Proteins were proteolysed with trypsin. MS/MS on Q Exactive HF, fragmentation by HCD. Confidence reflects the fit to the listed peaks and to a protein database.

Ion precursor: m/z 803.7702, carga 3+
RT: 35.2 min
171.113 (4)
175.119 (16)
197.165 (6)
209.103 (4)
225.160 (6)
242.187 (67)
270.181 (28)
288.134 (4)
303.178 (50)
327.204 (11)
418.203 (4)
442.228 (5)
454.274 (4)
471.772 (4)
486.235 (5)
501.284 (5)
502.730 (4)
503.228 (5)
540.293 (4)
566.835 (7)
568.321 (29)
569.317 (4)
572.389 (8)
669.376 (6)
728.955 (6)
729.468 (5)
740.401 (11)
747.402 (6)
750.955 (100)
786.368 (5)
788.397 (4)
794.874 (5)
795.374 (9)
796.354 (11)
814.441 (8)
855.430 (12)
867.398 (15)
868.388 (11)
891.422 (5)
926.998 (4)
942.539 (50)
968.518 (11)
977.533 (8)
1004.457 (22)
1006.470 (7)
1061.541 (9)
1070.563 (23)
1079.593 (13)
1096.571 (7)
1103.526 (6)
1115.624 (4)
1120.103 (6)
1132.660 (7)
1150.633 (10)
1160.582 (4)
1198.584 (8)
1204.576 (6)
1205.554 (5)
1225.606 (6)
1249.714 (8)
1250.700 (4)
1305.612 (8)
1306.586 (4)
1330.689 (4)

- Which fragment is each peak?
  {"572.389": "y5", "942.539": "y9", "471.772": "y9++", "1079.593": "y10 +H", "540.293": "y10++", "1150.633": "y11 +A", "1249.714": "y12 +V", "926.998": "y18++", "977.533": "y19++ +T", "1070.563": "y21++ +GE", "1120.103": "y22++ +V", "171.113": "b1 +(cam)-I", "270.181": "b2 +V", "327.204": "b3 +G", "1061.541": "b10", "1160.582": "b11 +V", "1330.689": "b13 +VA", "968.518": "y19-H2O++", "242.187": "a2"}

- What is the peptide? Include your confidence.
  (cam)-IVGETGGKDFVVAHPSADRGVLK [85%]